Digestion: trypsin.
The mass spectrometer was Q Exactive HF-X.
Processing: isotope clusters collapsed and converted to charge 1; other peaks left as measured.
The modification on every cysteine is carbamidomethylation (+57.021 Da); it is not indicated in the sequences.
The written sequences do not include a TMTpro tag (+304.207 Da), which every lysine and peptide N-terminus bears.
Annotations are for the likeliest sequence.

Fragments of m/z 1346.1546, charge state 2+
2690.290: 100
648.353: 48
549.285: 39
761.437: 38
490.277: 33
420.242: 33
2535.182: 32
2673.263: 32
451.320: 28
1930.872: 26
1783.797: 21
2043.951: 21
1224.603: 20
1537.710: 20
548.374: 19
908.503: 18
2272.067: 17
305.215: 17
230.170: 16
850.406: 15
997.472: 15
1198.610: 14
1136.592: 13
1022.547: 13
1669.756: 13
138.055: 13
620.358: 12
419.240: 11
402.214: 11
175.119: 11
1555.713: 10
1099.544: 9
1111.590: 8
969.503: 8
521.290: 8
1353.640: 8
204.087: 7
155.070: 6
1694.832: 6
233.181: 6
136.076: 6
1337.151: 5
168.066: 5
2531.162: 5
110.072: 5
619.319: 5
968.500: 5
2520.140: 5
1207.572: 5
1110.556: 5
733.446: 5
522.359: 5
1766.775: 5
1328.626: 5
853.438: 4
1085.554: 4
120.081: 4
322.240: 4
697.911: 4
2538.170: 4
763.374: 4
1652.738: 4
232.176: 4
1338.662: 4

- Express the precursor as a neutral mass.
  2690.295 Da, where the mass equals 2 times (m/z − 1.00728).

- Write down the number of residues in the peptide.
  Peptide length = 20 residues.

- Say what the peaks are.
  120.081 (immonium F) | 175.119 (y1) | 305.215 (whole tag) | 402.214 (y3-NH3) | 419.240 (y3) | 420.242 (b1) | 490.277 (y4) | 521.290 (a2) | 549.285 (b2) | 619.319 (y5) | 620.358 (a3) | 648.353 (b3) | 733.446 (a4) | 761.437 (b4) | 763.374 (y7) | 850.406 (y8) | 908.503 (b5) | 997.472 (y9) | 1022.547 (b6) | 1110.556 (y10) | 1136.592 (b7) | 1207.572 (y11-NH3) | 1224.603 (y11) | 1337.151 (prec-H2O^2+) | 1338.662 (b8) | 1353.640 (y12) | 1537.710 (y13-H2O) | 1555.713 (y13) | 1652.738 (y14-NH3) | 1669.756 (y14) | 1694.832 (b11) | 1766.775 (y15-NH3) | 1783.797 (y15) | 1930.872 (y16) | 2043.951 (y17) | 2272.067 (y19)

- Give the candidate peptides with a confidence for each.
  DEVLFNNW[Oxidation]ENLFSGSEAPFR - 90%

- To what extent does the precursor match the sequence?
  The theoretical m/z is 1346.1541, which gives an error of +0.3 ppm.

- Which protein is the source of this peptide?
  Collagen alpha-1(XVIII) chain (COL18A1, A0A9F2WEF8), residues 1102 to 1121.

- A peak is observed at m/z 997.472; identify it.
  The ion at m/z 997.472 is y9, corresponding to the last 9 residues (FSGSEAPFR), charge 1+.

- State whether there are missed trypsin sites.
  None present.